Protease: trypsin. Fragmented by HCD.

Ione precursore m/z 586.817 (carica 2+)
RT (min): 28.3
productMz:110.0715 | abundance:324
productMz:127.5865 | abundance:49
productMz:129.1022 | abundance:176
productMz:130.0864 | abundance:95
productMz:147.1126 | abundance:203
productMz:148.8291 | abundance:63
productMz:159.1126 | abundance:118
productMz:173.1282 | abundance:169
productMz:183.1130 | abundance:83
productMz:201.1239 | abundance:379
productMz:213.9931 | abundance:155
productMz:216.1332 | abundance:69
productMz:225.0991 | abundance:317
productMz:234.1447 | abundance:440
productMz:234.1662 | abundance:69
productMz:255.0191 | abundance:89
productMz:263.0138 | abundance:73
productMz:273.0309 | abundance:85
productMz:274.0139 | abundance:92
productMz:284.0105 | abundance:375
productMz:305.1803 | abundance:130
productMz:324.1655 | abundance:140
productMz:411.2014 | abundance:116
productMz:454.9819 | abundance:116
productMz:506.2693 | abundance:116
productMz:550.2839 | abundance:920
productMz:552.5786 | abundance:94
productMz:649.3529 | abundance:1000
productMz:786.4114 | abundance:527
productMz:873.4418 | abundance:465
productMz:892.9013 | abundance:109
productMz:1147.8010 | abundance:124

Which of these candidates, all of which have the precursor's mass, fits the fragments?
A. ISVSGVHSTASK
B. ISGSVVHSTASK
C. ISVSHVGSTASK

C, sequence ISVSHVGSTASK. Series b and y, matched ions: 6 for A, 4 for B and 8 for C.

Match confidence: very high
Marked peaks: y1 147.1126, y2 234.1447, y3 305.1803, y6 550.2839, y7 649.3529, y8 786.4114, y9 873.4418, b2 201.1239, y1-H2O 129.1022, y1-NH3 130.0864, y2-H2O 216.1332, b2-H2O 183.1130, b5-H2O 506.2693, a2 173.1282, int(SH) 225.0991, int(VSH) 324.1655, int(SVSH) 411.2014, H immonium 110.0715